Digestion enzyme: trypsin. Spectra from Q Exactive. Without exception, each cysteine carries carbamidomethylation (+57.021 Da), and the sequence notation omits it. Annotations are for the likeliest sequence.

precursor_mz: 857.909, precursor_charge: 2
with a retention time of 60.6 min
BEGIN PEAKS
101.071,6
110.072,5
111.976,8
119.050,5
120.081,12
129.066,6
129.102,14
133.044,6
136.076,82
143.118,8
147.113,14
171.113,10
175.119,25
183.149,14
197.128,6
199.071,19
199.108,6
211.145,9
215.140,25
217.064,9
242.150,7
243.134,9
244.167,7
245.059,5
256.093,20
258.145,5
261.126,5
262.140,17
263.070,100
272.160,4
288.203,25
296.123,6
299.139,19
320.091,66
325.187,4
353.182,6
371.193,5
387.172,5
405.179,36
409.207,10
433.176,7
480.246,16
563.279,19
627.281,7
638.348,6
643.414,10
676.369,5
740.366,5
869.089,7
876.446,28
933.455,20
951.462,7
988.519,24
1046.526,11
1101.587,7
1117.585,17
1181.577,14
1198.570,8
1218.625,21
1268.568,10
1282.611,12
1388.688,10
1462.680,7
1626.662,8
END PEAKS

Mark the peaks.
147.11 y1 +K, 262.14 y2 +D, 409.21 y3 +F, 480.25 y4 +A, 627.28 y5 +M(ox), 740.37 y6 +I, 1181.58 y10, 263.07 b2 +M(ox)D, 320.09 b3 +G, 433.18 b4 +I, 129.10 y1-H2O, 563.28 y5-CH4SO, 676.37 y6-CH4SO, 1117.59 y10-CH4SO, 199.07 b2-CH4SO, 245.06 b2-H2O, 256.09 b3-CH4SO, 405.18 a4, 272.16 int GIT, 353.18 int LEQ-H2O, 371.19 int LEQ, 101.07 Q immonium, 120.08 F immonium

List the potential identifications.
M(ox)DGITALEQIM(ox)AFDK
Certainty: confident